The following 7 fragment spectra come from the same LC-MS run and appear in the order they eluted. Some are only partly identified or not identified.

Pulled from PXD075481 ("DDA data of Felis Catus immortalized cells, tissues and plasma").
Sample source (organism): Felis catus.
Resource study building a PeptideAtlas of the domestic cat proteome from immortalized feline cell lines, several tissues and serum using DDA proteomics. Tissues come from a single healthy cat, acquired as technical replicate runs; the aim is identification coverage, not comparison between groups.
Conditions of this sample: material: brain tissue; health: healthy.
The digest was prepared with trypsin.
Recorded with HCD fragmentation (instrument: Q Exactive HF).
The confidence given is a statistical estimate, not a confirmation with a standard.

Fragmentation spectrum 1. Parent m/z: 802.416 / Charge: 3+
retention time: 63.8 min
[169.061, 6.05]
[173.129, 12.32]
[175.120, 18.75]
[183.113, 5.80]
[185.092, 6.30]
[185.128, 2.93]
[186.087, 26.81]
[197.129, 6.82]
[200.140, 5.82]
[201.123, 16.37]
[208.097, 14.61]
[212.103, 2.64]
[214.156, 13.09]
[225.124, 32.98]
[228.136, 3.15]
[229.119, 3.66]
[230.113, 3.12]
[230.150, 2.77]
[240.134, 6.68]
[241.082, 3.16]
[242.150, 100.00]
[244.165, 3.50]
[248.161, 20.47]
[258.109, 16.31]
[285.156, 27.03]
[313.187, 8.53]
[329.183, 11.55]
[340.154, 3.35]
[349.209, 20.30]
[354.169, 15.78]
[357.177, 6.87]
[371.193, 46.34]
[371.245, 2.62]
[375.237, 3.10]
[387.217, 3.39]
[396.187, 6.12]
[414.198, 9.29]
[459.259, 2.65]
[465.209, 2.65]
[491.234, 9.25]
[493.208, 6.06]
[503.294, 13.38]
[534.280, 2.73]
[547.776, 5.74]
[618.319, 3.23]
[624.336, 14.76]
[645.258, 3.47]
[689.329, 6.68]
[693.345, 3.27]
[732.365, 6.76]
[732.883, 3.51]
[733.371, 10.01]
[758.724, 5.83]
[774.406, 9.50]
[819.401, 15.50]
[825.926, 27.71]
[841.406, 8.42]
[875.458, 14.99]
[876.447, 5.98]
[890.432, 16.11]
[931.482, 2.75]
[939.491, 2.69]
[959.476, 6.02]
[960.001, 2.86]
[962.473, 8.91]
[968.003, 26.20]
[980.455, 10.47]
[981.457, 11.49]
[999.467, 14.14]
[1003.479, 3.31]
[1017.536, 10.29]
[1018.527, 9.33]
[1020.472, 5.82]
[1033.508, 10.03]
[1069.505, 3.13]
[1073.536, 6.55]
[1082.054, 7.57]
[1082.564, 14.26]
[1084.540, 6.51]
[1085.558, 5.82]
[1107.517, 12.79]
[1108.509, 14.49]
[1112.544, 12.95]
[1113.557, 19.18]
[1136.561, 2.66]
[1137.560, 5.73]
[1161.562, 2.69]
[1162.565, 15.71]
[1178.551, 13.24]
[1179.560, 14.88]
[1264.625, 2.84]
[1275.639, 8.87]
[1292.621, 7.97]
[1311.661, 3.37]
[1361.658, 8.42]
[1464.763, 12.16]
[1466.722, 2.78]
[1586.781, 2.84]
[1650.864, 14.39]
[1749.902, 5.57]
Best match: LQEVGQVSVSLQRPSGDFQTTK selected as M+1
Reliability: firm, 99%
Ion assignments:
173.129,int SL-CO
183.113,int SL-H2O
185.092,int PS
186.087,int GQ
200.140,int QV-CO
201.123,int SL
212.103,int QT-H2O
214.156,a2
225.124,b2-NH3
228.136,int QV
229.119,int EV
230.113,int QT
230.150,y2-H2O
242.150,b2
248.161,y2
258.109,int QE
285.156,int VGQ
329.183,int SLQ
349.209,y3
354.169,b3-NH3
357.177,int QEV
371.193,b3
414.198,int QEVG
459.259,y4-H2O
624.336,y5
732.883,y13^2
825.926,y15^2
875.458,y16^2
939.491,y17^2
959.476,y18-NH3^2
962.473,y9-H2O
968.003,y18^2
980.455,y9
981.457,y9 13C
1017.536,y19^2
1073.536,y20-NH3^2
1082.054,y20^2
1082.564,y20^2 13C
1136.561,y10
1137.560,y21-NH3^2
1264.625,y11
1464.763,y13
1650.864,y15
1749.902,y16

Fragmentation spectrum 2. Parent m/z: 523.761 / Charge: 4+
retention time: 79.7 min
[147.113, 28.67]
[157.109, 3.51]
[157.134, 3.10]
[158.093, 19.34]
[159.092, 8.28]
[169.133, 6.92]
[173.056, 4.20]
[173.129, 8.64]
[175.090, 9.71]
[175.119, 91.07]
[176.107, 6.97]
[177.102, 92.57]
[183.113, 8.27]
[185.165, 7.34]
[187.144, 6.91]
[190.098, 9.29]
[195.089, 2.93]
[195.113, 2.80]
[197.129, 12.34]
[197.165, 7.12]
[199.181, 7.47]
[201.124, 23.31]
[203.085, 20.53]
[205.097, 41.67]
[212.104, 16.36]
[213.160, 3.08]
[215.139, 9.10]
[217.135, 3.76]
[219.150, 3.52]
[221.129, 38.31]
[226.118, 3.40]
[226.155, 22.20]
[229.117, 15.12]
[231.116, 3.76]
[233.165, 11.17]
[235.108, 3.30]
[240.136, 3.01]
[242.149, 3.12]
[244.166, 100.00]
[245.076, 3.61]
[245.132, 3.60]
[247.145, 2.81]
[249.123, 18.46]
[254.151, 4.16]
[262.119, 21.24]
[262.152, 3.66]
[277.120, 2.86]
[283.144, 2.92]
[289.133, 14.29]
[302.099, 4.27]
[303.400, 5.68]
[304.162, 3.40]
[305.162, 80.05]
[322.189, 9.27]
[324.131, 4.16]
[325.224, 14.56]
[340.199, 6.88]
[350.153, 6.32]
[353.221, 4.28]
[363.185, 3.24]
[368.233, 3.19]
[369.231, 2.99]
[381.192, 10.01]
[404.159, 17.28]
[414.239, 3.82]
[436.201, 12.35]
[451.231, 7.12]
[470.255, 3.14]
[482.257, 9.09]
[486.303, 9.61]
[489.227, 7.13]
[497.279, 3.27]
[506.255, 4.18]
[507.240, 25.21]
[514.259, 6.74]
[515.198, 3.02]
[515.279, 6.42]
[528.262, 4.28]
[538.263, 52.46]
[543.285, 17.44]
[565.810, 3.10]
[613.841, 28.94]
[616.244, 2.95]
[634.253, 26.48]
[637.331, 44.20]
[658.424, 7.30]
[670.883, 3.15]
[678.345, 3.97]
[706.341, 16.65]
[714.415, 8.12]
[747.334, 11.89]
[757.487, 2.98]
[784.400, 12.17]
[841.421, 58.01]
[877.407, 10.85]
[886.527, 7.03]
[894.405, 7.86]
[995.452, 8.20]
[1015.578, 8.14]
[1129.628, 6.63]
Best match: no confident match

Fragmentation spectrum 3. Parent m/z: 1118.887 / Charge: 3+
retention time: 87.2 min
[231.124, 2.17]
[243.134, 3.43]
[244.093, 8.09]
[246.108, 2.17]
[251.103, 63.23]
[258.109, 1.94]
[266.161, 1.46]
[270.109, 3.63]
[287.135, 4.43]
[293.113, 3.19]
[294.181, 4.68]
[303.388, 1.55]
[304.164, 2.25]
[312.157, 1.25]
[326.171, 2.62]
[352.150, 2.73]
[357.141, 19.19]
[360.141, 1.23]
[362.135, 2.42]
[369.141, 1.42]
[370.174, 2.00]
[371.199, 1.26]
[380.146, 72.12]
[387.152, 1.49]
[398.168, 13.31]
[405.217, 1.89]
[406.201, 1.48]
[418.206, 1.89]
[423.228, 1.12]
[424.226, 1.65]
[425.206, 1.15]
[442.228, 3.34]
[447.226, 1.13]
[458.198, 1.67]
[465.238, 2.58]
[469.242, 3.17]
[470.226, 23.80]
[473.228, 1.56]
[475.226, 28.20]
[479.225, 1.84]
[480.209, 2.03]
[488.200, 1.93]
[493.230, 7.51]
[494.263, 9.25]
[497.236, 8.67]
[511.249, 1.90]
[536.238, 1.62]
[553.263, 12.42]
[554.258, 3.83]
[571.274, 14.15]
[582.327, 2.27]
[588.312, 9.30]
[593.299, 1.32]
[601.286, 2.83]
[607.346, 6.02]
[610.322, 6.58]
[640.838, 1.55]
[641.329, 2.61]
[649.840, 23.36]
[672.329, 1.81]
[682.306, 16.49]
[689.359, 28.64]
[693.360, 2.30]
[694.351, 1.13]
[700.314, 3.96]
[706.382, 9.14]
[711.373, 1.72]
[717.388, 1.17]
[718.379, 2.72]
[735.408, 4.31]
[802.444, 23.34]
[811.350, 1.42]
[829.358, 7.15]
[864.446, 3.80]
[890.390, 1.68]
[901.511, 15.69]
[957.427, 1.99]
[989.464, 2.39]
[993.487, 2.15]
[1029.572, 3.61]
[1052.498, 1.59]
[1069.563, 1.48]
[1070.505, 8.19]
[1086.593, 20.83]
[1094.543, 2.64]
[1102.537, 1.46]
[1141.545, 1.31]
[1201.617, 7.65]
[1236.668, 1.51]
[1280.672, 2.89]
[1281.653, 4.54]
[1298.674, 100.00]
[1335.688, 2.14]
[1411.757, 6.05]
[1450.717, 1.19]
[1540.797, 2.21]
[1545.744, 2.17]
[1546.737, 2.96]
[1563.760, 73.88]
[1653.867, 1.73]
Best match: YTQSNSVC(+57.02)YAKNGQVIGIGAGQQSRIHC(+57.02)TR selected as M+1
Reliability: speculative, 30%
Also possible: YTQSNSVC(+57.02)YAKN(+0.98)GQVIGIGAGQQSRIHC(+57.02)TR (speculative, 20%); YTQSN(+0.98)SVC(+57.02)YAKNGQVIGIGAGQQSRIHC(+57.02)TR (speculative, 5%)
A deamidated peptide is hard to tell from a heavier isotope of the unmodified one.
Ion assignments (best match):
287.135,y4^2
465.238,y7^2
480.209,b4
593.299,y9^2
700.314,b12-NH3^2
1450.717,b27-H2O^2
1540.797,y14
1653.867,y15

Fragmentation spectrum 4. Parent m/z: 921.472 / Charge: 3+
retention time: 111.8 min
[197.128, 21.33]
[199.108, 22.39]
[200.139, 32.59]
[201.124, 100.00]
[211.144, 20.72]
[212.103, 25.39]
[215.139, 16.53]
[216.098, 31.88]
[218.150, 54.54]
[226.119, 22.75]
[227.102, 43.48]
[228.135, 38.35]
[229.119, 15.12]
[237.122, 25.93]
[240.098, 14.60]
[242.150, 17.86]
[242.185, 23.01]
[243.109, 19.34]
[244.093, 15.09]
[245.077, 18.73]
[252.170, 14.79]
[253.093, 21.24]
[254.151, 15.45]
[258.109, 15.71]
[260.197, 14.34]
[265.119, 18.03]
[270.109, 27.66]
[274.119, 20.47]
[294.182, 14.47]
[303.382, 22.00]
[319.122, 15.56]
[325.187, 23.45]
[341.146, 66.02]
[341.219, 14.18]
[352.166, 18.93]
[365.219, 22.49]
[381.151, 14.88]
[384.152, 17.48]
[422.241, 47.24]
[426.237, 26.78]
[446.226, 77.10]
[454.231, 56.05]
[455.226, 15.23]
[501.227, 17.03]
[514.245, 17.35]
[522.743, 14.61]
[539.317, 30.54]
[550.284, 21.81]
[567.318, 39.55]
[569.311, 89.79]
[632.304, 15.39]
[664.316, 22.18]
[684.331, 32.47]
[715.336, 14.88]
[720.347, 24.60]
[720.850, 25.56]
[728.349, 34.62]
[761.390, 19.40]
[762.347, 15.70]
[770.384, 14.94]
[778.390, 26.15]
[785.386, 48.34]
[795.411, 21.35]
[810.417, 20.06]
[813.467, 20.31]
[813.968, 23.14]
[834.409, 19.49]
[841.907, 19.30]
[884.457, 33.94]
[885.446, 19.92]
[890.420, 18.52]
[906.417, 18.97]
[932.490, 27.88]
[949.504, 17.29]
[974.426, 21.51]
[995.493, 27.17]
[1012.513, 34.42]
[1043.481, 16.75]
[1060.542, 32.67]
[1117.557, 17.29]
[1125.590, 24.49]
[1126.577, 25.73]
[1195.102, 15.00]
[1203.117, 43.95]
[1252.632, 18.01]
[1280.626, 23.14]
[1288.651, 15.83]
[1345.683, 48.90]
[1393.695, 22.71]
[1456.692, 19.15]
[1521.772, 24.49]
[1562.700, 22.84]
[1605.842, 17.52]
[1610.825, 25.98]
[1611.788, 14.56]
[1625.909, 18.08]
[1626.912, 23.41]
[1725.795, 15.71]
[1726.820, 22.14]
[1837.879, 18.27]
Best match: unknown

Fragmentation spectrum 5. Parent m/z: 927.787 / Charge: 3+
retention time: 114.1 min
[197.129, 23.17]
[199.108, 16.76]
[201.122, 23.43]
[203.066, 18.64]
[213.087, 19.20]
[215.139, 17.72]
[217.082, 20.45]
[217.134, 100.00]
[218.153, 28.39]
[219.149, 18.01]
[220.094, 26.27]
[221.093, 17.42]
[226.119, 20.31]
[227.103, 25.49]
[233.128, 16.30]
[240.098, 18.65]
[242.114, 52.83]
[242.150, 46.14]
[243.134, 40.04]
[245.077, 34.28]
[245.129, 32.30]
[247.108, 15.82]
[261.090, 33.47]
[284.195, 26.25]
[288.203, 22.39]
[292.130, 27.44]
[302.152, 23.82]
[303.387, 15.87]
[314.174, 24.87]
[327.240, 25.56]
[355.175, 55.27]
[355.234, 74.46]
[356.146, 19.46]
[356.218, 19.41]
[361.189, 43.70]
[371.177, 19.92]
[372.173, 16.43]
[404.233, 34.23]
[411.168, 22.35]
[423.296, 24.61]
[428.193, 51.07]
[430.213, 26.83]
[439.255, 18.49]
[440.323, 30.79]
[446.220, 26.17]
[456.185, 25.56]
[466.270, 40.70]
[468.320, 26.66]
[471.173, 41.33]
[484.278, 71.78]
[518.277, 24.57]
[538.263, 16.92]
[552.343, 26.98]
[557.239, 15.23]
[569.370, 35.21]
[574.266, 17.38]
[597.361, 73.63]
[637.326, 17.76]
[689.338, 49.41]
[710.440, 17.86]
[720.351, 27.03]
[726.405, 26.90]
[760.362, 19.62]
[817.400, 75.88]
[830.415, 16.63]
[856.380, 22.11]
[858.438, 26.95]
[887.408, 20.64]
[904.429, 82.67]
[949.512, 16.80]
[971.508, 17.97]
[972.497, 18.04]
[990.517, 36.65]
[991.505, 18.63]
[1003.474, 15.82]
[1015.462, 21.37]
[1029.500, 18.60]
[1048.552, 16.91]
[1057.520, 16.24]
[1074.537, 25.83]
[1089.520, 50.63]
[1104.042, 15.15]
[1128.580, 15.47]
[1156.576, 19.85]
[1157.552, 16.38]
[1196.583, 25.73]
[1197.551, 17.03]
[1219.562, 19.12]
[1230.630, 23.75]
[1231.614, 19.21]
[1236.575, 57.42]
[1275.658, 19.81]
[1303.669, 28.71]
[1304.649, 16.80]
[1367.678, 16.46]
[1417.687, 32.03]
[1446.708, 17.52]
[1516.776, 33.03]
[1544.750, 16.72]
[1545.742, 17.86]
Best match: unidentified

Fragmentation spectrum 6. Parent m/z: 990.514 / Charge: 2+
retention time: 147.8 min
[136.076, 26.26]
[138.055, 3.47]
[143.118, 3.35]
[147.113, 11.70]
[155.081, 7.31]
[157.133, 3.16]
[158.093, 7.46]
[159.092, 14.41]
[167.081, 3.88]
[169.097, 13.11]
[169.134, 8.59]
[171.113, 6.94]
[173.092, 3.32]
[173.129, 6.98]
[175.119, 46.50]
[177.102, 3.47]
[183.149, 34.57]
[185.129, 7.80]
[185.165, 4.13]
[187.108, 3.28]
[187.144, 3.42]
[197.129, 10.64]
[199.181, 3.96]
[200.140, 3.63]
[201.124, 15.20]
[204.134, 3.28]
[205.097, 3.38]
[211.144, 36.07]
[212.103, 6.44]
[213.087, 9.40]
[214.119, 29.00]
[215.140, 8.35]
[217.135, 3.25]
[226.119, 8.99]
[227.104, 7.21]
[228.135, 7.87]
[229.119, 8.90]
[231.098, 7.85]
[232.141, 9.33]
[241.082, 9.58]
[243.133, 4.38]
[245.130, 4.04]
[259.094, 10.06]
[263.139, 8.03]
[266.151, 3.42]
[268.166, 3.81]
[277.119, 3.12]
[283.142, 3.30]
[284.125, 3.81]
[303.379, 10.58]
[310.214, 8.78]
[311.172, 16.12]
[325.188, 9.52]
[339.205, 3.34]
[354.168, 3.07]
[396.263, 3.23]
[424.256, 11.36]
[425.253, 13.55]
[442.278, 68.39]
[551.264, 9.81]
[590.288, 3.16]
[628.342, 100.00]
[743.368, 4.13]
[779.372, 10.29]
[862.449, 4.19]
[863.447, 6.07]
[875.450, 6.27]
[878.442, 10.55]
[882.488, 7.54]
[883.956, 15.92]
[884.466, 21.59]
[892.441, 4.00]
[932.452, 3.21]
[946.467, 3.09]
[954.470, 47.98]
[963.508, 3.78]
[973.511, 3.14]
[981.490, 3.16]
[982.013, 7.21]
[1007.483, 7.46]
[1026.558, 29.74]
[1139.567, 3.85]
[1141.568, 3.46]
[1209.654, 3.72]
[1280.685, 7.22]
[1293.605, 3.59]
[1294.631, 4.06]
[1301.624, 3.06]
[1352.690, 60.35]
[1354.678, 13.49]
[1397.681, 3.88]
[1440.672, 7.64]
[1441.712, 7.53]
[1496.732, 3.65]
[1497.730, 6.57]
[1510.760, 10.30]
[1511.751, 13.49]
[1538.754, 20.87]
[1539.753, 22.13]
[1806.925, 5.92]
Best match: VNPIVFFDIAVDGEPLGR with a sodium ion in place of a proton (+21.982 Da); the site is not settled
Reliability: good, 90%
Ion assignments:
143.118,int AV-CO
157.133,int IA-CO
158.093,y1-NH3
171.113,int AV
175.119,y1
183.149,int PI-CO
185.129,int IA
211.144,int PI
212.103,int NP
214.119,b2
227.104,int EP
232.141,y2
268.166,int PLG
284.125,int GEP
310.214,int PIV
311.172,b3
325.188,int NPI
396.263,a4
424.256,b4
425.253,y4-NH3
442.278,y4
628.342,y6
743.368,y7
875.450,y16-NH3^2
883.956,y16^2
884.466,y16^2 13C
954.470,b8
1026.558,y10
1293.605,y12-NH3
1352.690,b12
1440.672,y13-NH3
1510.760,a14
1511.751,a14 13C
1538.754,b14
1539.753,y14-NH3

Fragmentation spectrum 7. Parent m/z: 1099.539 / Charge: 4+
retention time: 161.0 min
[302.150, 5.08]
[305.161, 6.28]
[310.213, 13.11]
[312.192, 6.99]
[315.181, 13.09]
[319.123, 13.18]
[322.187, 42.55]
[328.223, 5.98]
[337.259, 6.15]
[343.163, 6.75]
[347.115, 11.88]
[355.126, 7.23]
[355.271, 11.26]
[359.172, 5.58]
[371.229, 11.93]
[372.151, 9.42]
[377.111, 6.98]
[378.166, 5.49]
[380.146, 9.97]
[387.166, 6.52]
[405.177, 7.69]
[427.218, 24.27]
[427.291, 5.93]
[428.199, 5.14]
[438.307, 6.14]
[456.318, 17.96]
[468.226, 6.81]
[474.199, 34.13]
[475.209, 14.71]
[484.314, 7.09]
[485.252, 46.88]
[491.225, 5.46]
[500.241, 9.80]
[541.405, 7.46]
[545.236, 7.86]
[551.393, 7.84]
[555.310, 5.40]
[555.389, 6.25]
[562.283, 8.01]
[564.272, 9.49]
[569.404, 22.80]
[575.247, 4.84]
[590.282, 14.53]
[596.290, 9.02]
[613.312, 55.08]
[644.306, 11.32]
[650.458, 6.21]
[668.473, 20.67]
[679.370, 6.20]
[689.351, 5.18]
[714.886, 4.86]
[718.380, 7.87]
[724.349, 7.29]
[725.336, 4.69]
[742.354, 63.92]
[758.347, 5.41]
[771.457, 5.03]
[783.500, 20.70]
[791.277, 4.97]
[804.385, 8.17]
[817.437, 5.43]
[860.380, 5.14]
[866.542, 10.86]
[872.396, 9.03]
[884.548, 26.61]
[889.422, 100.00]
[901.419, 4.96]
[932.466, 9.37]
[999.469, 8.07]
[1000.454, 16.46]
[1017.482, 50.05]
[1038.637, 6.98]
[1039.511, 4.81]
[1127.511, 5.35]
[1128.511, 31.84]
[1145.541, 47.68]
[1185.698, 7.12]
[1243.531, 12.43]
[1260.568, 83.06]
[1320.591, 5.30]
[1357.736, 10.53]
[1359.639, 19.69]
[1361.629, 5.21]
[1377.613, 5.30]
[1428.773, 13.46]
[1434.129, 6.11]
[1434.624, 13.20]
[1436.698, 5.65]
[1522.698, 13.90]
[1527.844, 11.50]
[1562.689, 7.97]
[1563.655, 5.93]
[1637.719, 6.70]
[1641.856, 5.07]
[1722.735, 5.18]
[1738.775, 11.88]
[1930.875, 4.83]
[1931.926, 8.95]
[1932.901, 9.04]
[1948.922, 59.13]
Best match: LKLTIVDTPGFGDAVNN(+0.98)SEC(+57.02)WKPITDYVDQQFEQYFR
Reliability: tentative, 50%
Also possible: LKLTIVDTPGFGDAVNNSEC(+57.02)WKPITDYVDQQFEQYFR selected as M+1 (speculative, 20%); LKLTIVDTPGFGDAVN(+0.98)NSEC(+57.02)WKPITDYVDQQFEQYFR (speculative, 5%)
Ion assignments (best match):
302.150,int PGF
305.161,y2-NH3
310.213,int LTI-H2O
312.192,int PIT
315.181,int WK
319.123,int C(+57.02)W-CO
322.187,y2
328.223,int LTI
337.259,b3-H2O
343.163,int VDQ
347.115,int C(+57.02)W
355.271,b3
359.172,int PGFG
372.151,int DQQ
377.111,int SEC(+57.02)
378.166,int DYV
380.146,int TDY
387.166,int QFE-H2O
405.177,int QFE
427.218,int PITD
427.291,int LTIV
438.307,b4-H2O
456.318,b4
468.226,y3-NH3
474.199,int PGFGD
485.252,y3
500.241,y7-H2O^2
541.405,a5
545.236,int PGFGDA
551.393,b5-H2O
564.272,y8-H2O^2
569.404,b5
590.282,int PITDY
596.290,y4-NH3
613.312,y4
650.458,b6-H2O
668.473,b6
679.370,b13^2
689.351,int PITDYV
714.886,b14^2
724.349,y5-H2O
742.354,y5
783.500,b7
866.542,b8-H2O
872.396,y6-NH3
884.548,b8
889.422,y6
999.469,y7-H2O
1000.454,y7-NH3
1017.482,y7
1128.511,y8-NH3
1145.541,y8
1185.698,b11
1243.531,y9-NH3
1260.568,y9
1357.736,b13
1359.639,y10
1377.613,y21^2
1428.773,b14
1434.624,y22^2
1522.698,y11
1527.844,b15
1637.719,y12
1738.775,y13
1948.922,y15